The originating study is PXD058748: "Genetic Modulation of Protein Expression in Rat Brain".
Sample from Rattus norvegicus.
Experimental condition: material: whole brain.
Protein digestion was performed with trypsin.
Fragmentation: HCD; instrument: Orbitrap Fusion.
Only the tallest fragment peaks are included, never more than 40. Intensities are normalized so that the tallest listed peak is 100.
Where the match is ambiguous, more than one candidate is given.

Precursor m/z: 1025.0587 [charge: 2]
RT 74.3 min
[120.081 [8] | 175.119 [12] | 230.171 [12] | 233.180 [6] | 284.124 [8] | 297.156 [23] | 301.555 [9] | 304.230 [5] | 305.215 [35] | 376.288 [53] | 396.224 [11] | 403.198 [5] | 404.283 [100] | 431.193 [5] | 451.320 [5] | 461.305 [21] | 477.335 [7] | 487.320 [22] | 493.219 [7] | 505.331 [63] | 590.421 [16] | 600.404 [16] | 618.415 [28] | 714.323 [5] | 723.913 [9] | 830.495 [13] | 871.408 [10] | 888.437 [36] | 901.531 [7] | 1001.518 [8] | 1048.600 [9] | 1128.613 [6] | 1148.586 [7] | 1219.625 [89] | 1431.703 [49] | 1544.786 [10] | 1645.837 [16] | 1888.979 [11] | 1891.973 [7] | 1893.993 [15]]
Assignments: 175.12 y1+ +R, 493.22 y4+ +C[+57.0215]SA, 888.44 y8+, 1001.52 y9+ +L, 1148.59 y10+ +F, 1219.63 y11+ +A, 1431.70 y13+ +PD, 1544.79 y14+ +L, 1645.84 y15+ +T, 404.28 b1+ +[+304.2071]-V, 505.33 b2+ +T, 618.42 b3+ +L, 830.50 b5+ +PD, 901.53 b6+ +A, 1048.60 b7+ +F, 871.41 y8-NH3+, 487.32 b2-H2O+, 600.40 b3-H2O+, 376.29 a1+, 477.34 a2+, 590.42 a3+, 284.12 internal PDA, 297.16 internal PAQ, 396.22 internal PAQV, 431.19 internal PDAF, 120.08 Imm-F, 305.22 intact tag
Possible peptides:
* [+304.2071]-VTLPDAFLPAQVC[+57.0215]SAR (99%)
Modified residues: a TMTpro tag on the N-terminus and carbamidomethylation on C13; Bond coverage: 9 of 15; Residues the ladder does not order: P4-D5, P9-V12, C13-A15